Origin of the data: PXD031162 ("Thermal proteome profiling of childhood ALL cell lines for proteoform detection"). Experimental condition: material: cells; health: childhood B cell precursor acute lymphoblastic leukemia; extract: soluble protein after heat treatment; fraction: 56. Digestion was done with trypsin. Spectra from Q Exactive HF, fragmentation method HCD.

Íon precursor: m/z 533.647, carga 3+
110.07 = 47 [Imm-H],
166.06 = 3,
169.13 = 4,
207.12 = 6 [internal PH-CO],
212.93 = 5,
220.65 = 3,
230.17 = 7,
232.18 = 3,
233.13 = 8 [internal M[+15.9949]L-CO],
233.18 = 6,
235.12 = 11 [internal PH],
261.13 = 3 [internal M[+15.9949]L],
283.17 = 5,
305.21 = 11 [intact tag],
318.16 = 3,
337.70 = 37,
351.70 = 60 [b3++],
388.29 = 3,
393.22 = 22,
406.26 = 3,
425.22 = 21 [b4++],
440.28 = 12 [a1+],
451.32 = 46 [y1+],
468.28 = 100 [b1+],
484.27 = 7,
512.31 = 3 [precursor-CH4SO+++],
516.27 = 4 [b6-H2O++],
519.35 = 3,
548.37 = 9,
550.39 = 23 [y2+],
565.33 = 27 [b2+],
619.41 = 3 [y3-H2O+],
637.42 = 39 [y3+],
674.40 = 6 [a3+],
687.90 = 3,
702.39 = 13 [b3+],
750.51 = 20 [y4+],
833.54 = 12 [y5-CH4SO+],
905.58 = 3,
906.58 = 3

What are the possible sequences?
[+304.2071]-YPHM[+15.9949]LSVK[+304.2071] [99%]